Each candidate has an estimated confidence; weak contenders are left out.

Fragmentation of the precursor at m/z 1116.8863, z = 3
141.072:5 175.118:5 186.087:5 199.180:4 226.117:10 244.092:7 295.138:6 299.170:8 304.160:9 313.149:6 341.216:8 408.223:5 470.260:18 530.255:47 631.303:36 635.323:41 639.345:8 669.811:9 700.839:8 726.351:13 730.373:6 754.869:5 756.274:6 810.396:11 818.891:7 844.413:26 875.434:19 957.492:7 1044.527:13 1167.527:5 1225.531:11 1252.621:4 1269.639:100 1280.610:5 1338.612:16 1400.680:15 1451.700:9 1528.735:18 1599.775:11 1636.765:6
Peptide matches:
  LINEPGGEGGEGDLLGQLAGAMPQSINVTPEER 99%
PTMs: none
Formula: C141H230N40O52S
Neutral mass: 3347.637 Da
Order not shown by the fragments: L1-N3, P5-E8, G9-D13, G16-Q17, G20-A21, P23-Q24, P30-E31
Peak labels:
175.118	y1
304.160	y2
530.255	y4
631.303	y5
730.373	y6
844.413	y7
957.492	y8
1044.527	y9
1269.639	y11
635.323	y11++
1400.680	y12
700.839	y12++
1528.735	y14
1599.775	y15
341.216	b3
470.260	b4
810.396	b8
1225.531	b13
1338.612	b14
1451.700	b15
1636.765	b17
1252.621	y11-NH3
199.180	a2
186.087	GQ internal
226.117	PQ internal
244.092	NE internal
295.138	PQS-H2O internal
299.170	LGQ internal
313.149	PQS internal
639.345	PQSINV internal

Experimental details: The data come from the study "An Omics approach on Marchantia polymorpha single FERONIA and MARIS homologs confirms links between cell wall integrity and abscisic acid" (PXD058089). Sampled organism(s): Marchantia polymorpha. Protease for the digest: trypsin. Mass spectrometer: Q Exactive Plus. Fragmentation method: HCD.